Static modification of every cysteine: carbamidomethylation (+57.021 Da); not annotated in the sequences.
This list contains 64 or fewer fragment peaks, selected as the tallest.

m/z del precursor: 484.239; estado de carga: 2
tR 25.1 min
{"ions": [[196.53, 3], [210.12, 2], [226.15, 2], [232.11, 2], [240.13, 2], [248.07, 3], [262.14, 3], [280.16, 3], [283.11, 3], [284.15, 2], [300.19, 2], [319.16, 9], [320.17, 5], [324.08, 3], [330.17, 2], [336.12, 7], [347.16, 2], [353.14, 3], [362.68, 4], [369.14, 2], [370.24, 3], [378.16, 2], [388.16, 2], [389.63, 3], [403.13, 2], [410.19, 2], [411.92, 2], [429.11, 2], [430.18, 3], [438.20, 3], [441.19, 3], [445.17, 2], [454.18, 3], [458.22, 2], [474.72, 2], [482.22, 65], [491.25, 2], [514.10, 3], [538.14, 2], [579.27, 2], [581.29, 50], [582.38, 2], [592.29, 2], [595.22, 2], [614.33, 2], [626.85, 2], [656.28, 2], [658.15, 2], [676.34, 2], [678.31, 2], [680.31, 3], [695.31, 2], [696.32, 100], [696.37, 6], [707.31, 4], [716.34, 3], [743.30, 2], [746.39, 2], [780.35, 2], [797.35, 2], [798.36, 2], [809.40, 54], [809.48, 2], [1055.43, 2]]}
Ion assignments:
262.14	y2
319.16	y3
482.22	y4
581.29	y5
696.32	y6
809.40	y7
678.31	y6-H2O
336.12	internal-YGD
491.25	internal-LDVY
Rank 1: GTLDVYGDK - 99%
Modifications: none | Formula: C42H66N10O16 | Theoretical neutral mass: 966.4658 Da | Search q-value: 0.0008 | Precursor neutral mass: 966.463 Da | Order not fixed by the main ion series: G1-T2, D8-K9

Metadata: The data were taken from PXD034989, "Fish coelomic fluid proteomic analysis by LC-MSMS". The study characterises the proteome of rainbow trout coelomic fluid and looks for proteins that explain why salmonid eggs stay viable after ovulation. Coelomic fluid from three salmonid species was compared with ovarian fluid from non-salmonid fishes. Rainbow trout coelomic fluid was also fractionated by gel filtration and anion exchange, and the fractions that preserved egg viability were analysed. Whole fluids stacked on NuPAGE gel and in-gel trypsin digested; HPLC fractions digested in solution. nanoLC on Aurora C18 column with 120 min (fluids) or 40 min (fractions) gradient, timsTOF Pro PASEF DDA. For digestion, trypsin was used. The data come from timsTOF Pro.